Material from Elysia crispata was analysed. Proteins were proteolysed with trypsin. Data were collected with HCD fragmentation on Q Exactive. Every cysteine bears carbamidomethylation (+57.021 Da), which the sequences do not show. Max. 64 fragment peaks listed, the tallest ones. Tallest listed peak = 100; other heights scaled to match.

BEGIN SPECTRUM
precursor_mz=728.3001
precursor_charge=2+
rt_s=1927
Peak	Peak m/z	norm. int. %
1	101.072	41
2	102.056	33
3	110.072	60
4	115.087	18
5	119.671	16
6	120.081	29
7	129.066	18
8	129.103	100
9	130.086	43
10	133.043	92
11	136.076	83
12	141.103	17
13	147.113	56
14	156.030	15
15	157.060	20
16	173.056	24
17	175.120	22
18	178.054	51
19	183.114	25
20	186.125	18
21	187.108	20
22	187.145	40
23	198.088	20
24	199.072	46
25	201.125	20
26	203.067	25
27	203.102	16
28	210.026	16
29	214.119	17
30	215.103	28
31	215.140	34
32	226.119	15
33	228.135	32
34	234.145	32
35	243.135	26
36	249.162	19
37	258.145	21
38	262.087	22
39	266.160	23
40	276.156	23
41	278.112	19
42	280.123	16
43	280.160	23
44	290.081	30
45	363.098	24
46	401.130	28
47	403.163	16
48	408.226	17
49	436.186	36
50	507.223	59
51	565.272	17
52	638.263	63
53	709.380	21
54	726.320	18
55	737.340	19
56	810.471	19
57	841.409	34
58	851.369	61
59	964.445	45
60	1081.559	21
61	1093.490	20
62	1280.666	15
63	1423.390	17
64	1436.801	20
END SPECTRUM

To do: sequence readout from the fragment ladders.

The precursor ion (m/z 728.3001, charge 2+) has a neutral mass of 1454.586 Da.

y series, read from the C-terminus, starting from water plus a proton (19.018):
y1 147.113: +128.095 = K
y2 276.156: +129.043 = E
y3 436.186: +160.030 = C(+57.02)
y4 507.223: +71.037 = A
y5 638.263: +131.040 = M
y6 737.340: +99.077 = V
y7 851.369: +114.029 = N
y8 964.445: +113.076 = L/I
y9 1093.490: +129.045 = E
Gap from the last y ion to MH+: 362.10 = a gap (residues unknown)

b ions: N-terminus first, starting mass one proton (1.007):
b2 203.067: +202.060 = a gap that could be A + M, or D + S
b3 363.098: +160.031 = C(+57.02)

Together the steps give <gap 202.060>CELNVMACEK, with each open stretch written as its mass. Each L may be isoleucine.

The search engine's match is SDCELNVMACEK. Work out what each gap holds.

SD weighs 202.059, for the gap of 202.060.
The peptide's calculated mass is 1454.584 Da.

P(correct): 99%
Identified fragments: 102.056 (E immonium), 129.103 (y1-18), 130.086 (y1-17), 133.043 (C(cam) immonium), 147.113 (y1), 203.067 (b2), 258.145 (y2-18), 276.156 (y2), 363.098 (b3), 403.163 (internal CEL), 436.186 (y3), 507.223 (y4), 638.263 (y5), 737.340 (y6), 851.369 (y7), 964.445 (y8), 1093.490 (y9)